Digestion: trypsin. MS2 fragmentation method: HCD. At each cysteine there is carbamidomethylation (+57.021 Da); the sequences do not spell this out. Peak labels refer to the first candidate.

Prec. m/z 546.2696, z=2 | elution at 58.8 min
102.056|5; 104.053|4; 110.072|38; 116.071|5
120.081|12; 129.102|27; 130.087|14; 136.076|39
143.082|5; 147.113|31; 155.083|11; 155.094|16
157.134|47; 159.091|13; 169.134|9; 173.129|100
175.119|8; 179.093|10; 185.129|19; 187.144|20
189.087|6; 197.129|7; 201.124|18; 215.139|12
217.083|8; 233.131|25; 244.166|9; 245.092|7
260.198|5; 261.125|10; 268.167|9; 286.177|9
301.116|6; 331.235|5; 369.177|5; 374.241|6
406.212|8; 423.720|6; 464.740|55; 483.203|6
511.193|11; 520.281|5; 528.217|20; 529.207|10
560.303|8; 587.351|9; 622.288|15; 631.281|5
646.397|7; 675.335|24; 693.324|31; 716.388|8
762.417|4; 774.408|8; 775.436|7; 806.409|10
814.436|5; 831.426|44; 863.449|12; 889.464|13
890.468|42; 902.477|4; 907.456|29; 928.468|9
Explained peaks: y1-H2O at 129.102 | y1-NH3 at 130.087 | imm(Y) at 136.076 | y1 at 147.113 | a2 at 233.131 | y2 at 260.198 | b2 at 261.125 | int ADN at 301.116 | int PGVD at 369.177 | y3 at 374.241 | y9++ at 464.740 | y5 at 560.303 | y6 at 675.335 | y7 at 774.408 | y8 at 831.426 | y9 at 928.468
Candidates:
1) YPGVDADNIK	0.99
Elemental formula: C48H74N12O17
Calculated mass: 1090.5295 Da
Matched intensity: 32%
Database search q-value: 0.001
Precursor neutral mass: 1090.525 Da
Specificity: one end was not made by the enzyme